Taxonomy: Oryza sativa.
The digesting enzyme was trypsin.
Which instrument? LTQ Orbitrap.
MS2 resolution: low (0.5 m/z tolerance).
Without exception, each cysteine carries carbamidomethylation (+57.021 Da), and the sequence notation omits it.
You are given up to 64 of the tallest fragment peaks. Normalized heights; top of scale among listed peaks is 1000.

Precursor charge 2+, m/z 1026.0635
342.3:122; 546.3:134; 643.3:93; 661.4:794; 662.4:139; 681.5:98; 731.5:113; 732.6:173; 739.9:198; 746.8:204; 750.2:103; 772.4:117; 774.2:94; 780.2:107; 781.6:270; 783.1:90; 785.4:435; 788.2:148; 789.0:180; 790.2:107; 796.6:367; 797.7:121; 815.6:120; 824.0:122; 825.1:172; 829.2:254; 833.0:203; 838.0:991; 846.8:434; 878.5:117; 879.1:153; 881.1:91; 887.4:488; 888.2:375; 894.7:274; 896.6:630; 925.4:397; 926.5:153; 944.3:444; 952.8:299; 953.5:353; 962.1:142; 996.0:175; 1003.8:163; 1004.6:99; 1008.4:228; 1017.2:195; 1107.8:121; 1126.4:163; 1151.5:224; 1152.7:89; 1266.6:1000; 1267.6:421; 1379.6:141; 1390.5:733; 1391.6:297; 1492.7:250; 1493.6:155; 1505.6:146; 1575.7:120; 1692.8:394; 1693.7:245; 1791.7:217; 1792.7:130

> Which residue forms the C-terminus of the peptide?
Lysine (K).

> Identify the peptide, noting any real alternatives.
RGGFKDTYPEDLLTVVLK
P(correct): 99%

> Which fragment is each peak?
{"1266.6": "b11", "661.4": "b6", "1390.5": "y12", "896.6": "b16²⁺", "785.4": "y7", "846.8": "b15²⁺", "1267.6": "b11 M+1", "925.4": "b8", "1692.8": "b15", "1391.6": "y12 M+1", "1492.7": "b13", "1693.7": "b15 M+1", "1151.5": "b10", "1791.7": "b16", "746.8": "b13²⁺", "1017.2": "prec-H2O²⁺", "1126.4": "y10", "1493.6": "b13 M+1", "926.5": "b8 M+1", "1505.6": "y13", "1379.6": "b12", "662.4": "b6 M+1", "546.3": "b5", "1792.7": "b16 M+1", "1575.7": "b14-H2O", "643.3": "b6-H2O", "1152.7": "b10 M+1"}

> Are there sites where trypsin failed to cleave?
Total missed: 2 (after R1 and K5).